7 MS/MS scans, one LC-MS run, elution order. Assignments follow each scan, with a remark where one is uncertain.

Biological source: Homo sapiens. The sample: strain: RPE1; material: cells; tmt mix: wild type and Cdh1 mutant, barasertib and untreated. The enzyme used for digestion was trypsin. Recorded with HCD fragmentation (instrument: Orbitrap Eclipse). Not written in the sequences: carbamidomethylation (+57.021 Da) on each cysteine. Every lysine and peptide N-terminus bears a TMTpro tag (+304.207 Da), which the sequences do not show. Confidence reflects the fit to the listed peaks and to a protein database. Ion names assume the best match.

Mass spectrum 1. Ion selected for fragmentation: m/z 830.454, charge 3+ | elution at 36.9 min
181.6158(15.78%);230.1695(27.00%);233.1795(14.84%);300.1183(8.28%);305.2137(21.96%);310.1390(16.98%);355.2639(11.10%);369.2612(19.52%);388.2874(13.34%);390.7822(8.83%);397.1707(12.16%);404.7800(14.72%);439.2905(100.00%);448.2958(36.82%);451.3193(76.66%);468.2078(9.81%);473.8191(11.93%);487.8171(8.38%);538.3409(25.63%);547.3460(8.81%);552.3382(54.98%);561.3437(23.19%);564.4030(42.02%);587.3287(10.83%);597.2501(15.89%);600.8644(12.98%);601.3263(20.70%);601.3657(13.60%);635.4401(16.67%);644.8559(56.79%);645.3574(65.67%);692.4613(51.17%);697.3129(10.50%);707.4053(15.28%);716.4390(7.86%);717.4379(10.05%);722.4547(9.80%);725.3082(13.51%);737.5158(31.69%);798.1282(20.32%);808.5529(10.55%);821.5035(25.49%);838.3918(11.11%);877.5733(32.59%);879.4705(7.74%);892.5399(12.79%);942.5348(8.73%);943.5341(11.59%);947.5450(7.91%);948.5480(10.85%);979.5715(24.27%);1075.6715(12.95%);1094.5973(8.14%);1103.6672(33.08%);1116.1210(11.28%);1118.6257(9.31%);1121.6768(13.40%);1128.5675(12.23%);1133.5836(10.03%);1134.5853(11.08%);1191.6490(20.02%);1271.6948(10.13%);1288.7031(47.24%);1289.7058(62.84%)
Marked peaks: 451.32 [y1 +K]; 564.40 [y2 +L]; 635.44 [y3 +A]; 692.46 [y4 +G]; 821.50 [y5 +E]; 892.54 [y6 +A]; 979.57 [y7 +S]; 1094.60 [y8 +D]; 1191.65 [y9 +P]; 1288.70 [y10 +P]; 644.86 [y10^2]; 737.52 [b1 +K]; 369.26 [b1^2]; 808.55 [b2 +A]; 404.78 [b2^2]; 601.33 [b5^2 +S(+79.97)PE]; 587.33 [y9-H2O^2]; 877.57 [b3-H3PO4]; 439.29 [b3-H3PO4^2]; 487.82 [b4-H3PO4^2]; 1103.67 [b5-H3PO4]; 552.34 [b5-H3PO4^2]; 600.86 [b6-H3PO4^2]; 300.12 [int(PDS)]; 310.14 [int(PPD)]; 397.17 [int(PPDS)]; 468.21 [int(PPDSA)]; 597.25 [int(PPDSAE)]; 305.21 [cleaved tag]; 601.37 [b6-H3PO4^2 isotope]; 645.36 [y10^2 isotope]; 1289.71 [y10 isotope]
Proposed sequence: KAS(+79.97)PEPPDSAEGALK (confidence 99%)
Calculated monoisotopic mass: 2488.3396 Da; Backbone bonds with an ion: 12 of 14; Source protein: Probable E3 ubiquitin-protein ligase IRF2BPL (IRF2BPL, Q9H1B7); Precursor neutral mass: 2488.340 Da

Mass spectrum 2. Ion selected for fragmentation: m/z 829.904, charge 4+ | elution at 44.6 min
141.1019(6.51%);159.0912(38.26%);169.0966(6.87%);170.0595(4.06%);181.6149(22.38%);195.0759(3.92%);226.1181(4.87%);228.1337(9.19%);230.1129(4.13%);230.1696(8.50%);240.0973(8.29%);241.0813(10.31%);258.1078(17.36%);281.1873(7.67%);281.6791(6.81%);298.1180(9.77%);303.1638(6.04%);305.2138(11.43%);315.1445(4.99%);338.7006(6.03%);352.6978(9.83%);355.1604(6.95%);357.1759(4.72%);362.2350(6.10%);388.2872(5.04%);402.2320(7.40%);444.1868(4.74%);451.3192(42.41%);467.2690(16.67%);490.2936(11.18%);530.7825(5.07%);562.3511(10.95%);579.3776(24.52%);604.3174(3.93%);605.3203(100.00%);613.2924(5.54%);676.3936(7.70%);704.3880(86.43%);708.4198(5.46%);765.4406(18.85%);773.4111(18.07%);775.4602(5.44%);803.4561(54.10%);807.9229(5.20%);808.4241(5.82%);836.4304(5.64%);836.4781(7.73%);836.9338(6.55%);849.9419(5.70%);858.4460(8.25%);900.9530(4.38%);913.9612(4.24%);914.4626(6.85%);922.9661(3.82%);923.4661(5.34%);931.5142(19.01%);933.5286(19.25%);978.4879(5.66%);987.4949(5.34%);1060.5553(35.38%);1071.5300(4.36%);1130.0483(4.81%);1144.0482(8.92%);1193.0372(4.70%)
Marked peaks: 451.32 [y1 +K]; 579.38 [y2 +Q]; 708.42 [y3 +E]; 765.44 [y4 +G]; 836.48 [y5 +A]; 933.53 [y6 +P]; 467.27 [y6^2]; 773.41 [y11^2]; 362.24 [b1 +G]; 490.29 [b2 +Q]; 605.32 [b3 +D]; 704.39 [b4 +V]; 803.46 [b5 +V]; 931.51 [b6 +Q]; 1060.56 [b7 +E]; 562.35 [y2-NH3]; 281.68 [y2-NH3^2]; 807.92 [y12-H3PO4^2]; 858.45 [y13-H3PO4^2]; 922.97 [y14-H3PO4^2]; 676.39 [a4]; 775.46 [a5]; 141.10 [int(PA-CO)]; 169.10 [int(PA)]; 226.12 [int(PAG)]; 228.13 [int(VQ)]; 230.11 [int(QE-CO)]; 240.10 [int(QE-H2O)]; 258.11 [int(QE)]; 315.14 [int(WQ)]; 355.16 [int(EPAG)]; 357.18 [int(VQE)]; 444.19 [int(QEW)]; 613.29 [int(PTREE)]; 159.09 [Imm-W]; 305.21 [cleaved tag]; 808.42 [y12-H3PO4^2 isotope]; 923.47 [y14-H3PO4^2 isotope]
Proposed sequence: GQDVVQEWQETS(+79.97)PTREEPAGEQK (confidence 95%)
Calculated monoisotopic mass: 3315.5906 Da; Backbone bonds with an ion: 14 of 22; Source protein: Microtubule-associated protein 1A (MAP1A, P78559); Precursor neutral mass: 3315.587 Da

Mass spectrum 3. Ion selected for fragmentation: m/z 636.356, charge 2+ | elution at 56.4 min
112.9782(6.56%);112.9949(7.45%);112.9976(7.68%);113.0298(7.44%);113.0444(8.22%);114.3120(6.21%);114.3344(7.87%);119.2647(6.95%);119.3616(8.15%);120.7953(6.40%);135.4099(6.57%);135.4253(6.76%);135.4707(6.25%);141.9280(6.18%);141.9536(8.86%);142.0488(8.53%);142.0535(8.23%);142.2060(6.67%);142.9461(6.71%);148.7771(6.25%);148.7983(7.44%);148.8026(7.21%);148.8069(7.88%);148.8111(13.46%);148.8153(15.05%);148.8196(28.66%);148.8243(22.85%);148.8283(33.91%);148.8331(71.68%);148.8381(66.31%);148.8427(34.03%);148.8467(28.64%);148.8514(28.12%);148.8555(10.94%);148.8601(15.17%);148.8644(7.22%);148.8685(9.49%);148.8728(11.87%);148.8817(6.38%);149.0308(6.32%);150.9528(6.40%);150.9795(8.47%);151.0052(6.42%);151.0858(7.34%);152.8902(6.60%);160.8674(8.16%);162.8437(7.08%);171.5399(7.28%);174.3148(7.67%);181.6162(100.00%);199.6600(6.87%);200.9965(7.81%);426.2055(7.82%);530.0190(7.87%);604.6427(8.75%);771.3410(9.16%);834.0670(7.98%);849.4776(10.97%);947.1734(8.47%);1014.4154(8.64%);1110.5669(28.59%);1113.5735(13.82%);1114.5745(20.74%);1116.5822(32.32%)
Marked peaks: none
Proposed sequence: no confident match
Precursor neutral mass: 1270.697 Da

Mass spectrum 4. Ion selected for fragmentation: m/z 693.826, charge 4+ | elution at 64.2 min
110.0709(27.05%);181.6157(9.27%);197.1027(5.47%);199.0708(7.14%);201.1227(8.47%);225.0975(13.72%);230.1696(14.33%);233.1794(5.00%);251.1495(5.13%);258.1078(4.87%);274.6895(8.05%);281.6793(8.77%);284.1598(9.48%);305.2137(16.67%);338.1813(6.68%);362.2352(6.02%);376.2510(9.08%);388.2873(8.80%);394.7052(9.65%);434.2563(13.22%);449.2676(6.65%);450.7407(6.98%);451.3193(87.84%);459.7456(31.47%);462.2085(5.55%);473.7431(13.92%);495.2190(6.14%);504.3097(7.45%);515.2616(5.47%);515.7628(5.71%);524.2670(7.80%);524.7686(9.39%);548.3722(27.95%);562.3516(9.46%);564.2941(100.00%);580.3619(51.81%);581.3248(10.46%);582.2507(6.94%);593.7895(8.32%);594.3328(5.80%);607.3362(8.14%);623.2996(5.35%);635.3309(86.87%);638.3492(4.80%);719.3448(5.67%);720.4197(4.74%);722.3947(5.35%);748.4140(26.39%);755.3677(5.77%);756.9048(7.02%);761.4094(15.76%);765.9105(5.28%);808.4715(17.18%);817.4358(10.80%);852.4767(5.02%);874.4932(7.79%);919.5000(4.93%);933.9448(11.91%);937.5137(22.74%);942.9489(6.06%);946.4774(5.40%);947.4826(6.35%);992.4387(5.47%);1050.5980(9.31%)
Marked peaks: 451.32 [y1 +K]; 580.36 [y2 +E]; 808.47 [y4 +DL]; 937.51 [y5 +E]; 1050.60 [y6 +I]; 594.33 [y7^2 +H]; 362.24 [b1 +G]; 449.27 [b2 +S]; 564.29 [b3 +D]; 635.33 [b4 +A]; 748.41 [b5 +L]; 562.35 [y2-H2O]; 281.68 [y2-H2O^2]; 919.50 [y5-H2O]; 817.44 [b6-H3PO4]; 946.48 [b7-H3PO4]; 607.34 [a4]; 720.42 [a5]; 197.10 [int(SH-CO)]; 225.10 [int(SH)]; 251.15 [int(HI)]; 338.18 [int(SHI)]; 495.22 [int(HIED)]; 110.07 [Imm-H]; 305.21 [cleaved tag]; 947.48 [b7-H3PO4 isotope]
Proposed sequence: GSDALS(+79.97)ETSS(+79.97)VSHIEDLEK (confidence 35%); else GSDALS(+79.97)ETS(+79.97)SVSHIEDLEK (confidence 30%); else GSDALS(+79.97)ETSSVS(+79.97)HIEDLEK (confidence 25%)
The site of the modification is ambiguous.
Source protein: Pyridoxal-dependent decarboxylase domain-containing protein 1 (PDXDC1, Q6P996); Precursor neutral mass: 2771.275 Da

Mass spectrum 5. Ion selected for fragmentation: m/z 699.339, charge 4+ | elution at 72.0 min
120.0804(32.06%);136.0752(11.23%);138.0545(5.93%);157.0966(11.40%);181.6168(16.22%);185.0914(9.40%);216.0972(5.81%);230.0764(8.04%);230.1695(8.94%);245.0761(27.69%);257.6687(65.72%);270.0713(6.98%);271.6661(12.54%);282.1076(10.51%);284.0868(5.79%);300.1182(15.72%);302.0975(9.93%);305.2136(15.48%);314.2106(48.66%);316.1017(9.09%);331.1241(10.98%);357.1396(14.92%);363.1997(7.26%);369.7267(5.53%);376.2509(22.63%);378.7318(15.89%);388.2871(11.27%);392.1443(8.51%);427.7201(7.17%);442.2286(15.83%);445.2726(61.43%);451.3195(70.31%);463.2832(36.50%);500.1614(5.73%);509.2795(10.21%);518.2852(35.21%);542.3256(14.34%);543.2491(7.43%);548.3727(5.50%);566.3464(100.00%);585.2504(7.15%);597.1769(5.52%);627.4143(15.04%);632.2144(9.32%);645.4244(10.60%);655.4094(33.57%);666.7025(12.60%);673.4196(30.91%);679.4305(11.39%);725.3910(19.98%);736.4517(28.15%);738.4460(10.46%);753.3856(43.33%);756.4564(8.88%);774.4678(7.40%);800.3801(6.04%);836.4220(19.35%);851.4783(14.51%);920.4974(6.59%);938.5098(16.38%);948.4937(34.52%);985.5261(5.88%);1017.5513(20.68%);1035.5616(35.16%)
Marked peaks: 451.32 [y1 +K]; 566.35 [y2 +D]; 679.43 [y3 +L]; 736.45 [y4 +G]; 851.48 [y5 +D]; 938.51 [y6 +S]; 1035.56 [y7 +P]; 518.29 [y7^2]; 376.25 [b1 +A]; 543.25 [b2 +S(+79.97)]; 753.39 [b4 +PI]; 920.50 [y6-H2O]; 1017.55 [y7-H2O]; 509.28 [y7-H2O^2]; 445.27 [b2-H3PO4]; 542.33 [b3-H3PO4]; 655.41 [b4-H3PO4]; 756.46 [b5-H3PO4]; 836.42 [b5-H2O]; 985.53 [b7-H3PO4]; 725.39 [a4]; 157.10 [int(PS-CO)]; 185.09 [int(PS)]; 216.10 [int(TN)]; 230.08 [int(ND)]; 245.08 [int(ED)]; 282.11 [int(PSD-H2O)]; 284.09 [int(DGE-H2O)]; 300.12 [int(PSD)]; 302.10 [int(DGE)]; 331.12 [int(TND)]; 357.14 [int(PSDG)]; 392.14 [int(DEF)]; 585.25 [int(PSDGLD)]; 120.08 [Imm-F]; 305.21 [cleaved tag]
Proposed sequence: AS(+79.97)PITNDGEDEFVPSDGLDK (confidence 99%)
Calculated monoisotopic mass: 2793.3243 Da; Backbone bonds with an ion: 10 of 19; Source protein: DNA topoisomerase 2-beta (TOP2B, Q02880); Precursor neutral mass: 2793.327 Da

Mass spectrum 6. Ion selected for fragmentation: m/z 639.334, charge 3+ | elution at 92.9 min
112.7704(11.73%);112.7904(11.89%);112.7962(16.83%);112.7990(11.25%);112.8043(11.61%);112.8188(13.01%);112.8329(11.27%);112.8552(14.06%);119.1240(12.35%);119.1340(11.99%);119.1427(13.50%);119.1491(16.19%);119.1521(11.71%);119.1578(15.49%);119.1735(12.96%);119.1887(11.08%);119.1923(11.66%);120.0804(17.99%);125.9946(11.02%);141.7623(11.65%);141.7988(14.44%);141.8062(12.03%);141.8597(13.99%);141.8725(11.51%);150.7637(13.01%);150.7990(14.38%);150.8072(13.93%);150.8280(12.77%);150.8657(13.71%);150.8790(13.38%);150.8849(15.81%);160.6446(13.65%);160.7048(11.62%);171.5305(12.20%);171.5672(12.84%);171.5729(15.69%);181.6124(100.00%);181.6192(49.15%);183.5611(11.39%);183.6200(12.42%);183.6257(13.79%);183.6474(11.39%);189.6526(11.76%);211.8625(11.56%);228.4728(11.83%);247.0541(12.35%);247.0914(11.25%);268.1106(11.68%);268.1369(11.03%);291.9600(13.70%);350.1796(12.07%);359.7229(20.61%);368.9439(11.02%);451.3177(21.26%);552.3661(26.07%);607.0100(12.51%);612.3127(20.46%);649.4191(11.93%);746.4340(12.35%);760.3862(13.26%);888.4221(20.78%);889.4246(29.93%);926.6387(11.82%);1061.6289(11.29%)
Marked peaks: 451.32 [y1 +K]; 552.37 [y2 +T]; 649.42 [y3 +P]; 612.31 [b2 +FC]; 888.42 [b4 +FE]; 359.72 [y4-H3PO4^2]; 120.08 [Imm-F]
Proposed sequence: FCFEVLS(+79.97)PTK (confidence 90%)
Calculated monoisotopic mass: 1914.9812 Da; Backbone bonds with an ion: 5 of 9; Source protein: Arf-GAP with coiled-coil, ANK repeat and PH domain-containing protein 3 (ACAP3, Q96P50); Precursor neutral mass: 1914.980 Da

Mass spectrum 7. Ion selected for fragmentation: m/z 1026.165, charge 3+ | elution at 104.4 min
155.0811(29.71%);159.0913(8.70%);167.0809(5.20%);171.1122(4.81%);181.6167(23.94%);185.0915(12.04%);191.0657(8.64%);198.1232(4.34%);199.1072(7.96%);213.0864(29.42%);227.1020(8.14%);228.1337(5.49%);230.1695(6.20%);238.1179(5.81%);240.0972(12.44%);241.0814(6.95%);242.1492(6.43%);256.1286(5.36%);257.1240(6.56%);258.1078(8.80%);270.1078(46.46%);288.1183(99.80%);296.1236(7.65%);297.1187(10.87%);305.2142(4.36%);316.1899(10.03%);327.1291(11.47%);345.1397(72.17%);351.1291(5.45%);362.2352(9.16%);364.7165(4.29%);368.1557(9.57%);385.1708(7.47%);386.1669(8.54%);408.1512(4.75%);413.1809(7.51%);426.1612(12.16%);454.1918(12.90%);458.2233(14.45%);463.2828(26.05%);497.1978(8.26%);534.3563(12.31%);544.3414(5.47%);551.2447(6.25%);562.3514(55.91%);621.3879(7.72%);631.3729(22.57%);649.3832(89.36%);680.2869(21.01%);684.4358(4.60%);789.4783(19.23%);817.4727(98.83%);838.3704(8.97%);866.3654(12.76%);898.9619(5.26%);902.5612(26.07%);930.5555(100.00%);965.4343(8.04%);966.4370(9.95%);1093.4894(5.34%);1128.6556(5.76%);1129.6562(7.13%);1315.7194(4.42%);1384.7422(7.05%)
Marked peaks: 191.07 [y2 +DG]; 288.12 [y3 +P]; 345.14 [y4 +G]; 458.22 [y5 +L]; 362.24 [b1 +G]; 463.28 [b2 +T]; 562.35 [b3 +V]; 649.38 [b4 +S]; 817.47 [b6 +PA]; 930.56 [b7 +L]; 1128.66 [b9 +PT]; 270.11 [y3-H2O]; 327.13 [y4-H2O]; 544.34 [b3-H2O]; 631.37 [b4-H2O]; 534.36 [a3]; 621.39 [a4]; 789.48 [a6]; 902.56 [a7]; 155.08 [int(GP)]; 167.08 [int(SP-H2O)]; 171.11 [int(LG)]; 185.09 [int(SP)]; 199.11 [int(PT)]; 213.09 [int(PD)]; 227.10 [int(PE)]; 228.13 [int(VQ)]; 238.12 [int(SPA-H2O)]; 240.10 [int(QE-H2O)]; 242.15 [int(GAL)]; 256.13 [int(SPA)]; 257.12 [int(QGA)]; 258.11 [int(QE)]; 368.16 [int(QEQ-H2O)]; 385.17 [int(PTGE)]; 386.17 [int(QEQ)]; 413.18 [int(PEW)]; 159.09 [Imm-W]; 305.21 [cleaved tag]; 1129.66 [b9 isotope]
Proposed sequence: GTVSPALPTGES(+79.97)PEWVQEQGALLGPDG (confidence 90%)
Calculated monoisotopic mass: 3075.4763 Da; Backbone bonds with an ion: 11 of 26; Source protein: Zinc finger protein 358 (ZNF358, Q9NW07); Precursor neutral mass: 3075.473 Da